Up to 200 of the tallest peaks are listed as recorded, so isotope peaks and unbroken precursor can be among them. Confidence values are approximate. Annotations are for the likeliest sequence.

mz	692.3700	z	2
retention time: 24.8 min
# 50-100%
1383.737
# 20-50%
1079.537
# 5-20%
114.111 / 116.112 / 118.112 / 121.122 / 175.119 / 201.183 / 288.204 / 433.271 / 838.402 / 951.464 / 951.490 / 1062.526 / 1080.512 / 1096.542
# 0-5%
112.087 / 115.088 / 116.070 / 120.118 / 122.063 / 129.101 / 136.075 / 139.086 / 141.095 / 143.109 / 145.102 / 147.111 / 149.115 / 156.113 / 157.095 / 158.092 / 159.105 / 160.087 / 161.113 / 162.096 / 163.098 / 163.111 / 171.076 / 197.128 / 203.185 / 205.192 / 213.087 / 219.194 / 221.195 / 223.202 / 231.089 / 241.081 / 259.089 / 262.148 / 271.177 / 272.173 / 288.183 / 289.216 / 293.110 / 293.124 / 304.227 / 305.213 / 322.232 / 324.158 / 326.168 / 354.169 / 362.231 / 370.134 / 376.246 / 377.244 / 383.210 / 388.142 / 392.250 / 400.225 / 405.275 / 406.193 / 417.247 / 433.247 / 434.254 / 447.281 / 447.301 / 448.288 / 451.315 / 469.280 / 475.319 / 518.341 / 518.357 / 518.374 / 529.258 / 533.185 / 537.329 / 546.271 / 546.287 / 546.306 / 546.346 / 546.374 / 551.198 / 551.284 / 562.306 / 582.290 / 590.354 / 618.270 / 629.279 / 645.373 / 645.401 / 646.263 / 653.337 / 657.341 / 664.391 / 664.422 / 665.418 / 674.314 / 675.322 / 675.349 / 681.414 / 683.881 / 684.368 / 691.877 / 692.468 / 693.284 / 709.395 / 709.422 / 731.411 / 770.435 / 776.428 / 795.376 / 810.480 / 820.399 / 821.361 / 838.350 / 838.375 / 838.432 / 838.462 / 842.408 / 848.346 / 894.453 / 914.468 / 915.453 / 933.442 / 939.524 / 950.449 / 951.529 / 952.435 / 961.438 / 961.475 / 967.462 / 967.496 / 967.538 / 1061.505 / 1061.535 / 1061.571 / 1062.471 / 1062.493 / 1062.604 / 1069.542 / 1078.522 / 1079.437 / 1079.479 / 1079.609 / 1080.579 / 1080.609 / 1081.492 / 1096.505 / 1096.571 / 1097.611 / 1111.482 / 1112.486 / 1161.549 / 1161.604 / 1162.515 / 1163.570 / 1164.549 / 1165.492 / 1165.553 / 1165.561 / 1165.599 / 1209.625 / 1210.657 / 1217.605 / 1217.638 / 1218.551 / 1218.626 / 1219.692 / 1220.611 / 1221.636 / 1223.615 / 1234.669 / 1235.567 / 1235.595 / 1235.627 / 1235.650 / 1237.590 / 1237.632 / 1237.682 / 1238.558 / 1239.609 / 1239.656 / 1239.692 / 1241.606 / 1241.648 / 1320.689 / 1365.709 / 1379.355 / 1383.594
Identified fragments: 175.119 = y1, 288.204 = y2, 417.247 = y3, 546.287 = y4, 675.322 = y5, 838.402 = y6, 951.490 = y7, 433.271 = b1, 546.346 = b2, 709.422 = b3, 838.462 = b4, 967.496 = b5, 1096.542 = b6, 1209.625 = b7, 158.092 = y1-NH3, 271.177 = y2-NH3, 400.225 = y3-NH3, 529.258 = y4-NH3, 820.399 = y6-H2O, 821.361 = y6-NH3, 1078.522 = b6-H2O, 1079.537 = b6-NH3, 405.275 = a1, 518.357 = a2, 681.414 = a3, 1383.737 = precursor, 551.198 = internal-YEEE, 112.087 = imm(R-NH3), 136.075 = imm(Y), 305.213 = whole tag, 114.111 = reporter ion, 116.112 = reporter ion, 118.112 = reporter ion, 120.118 = reporter ion, 121.122 = reporter ion
Suggested sequence: [+304.2054]-QLYEEEIR [high]
Molecular formula: C54[13C]7H98N15[15N]O20
Calculated mass: 1382.7348 Da
Precursor error: -6.8 ppm
Share of listed intensity explained: 54%
Backbone bonds with an ion: 7 of 7
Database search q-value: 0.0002
Residues whose order the peaks leave open: none

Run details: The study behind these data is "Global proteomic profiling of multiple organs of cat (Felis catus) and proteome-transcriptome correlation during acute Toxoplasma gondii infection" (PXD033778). Taxonomy: Felis catus. Sample details: time: 7 days post-infection. The enzyme used for digestion was trypsin. Instrument for these spectra: TripleTOF 5600.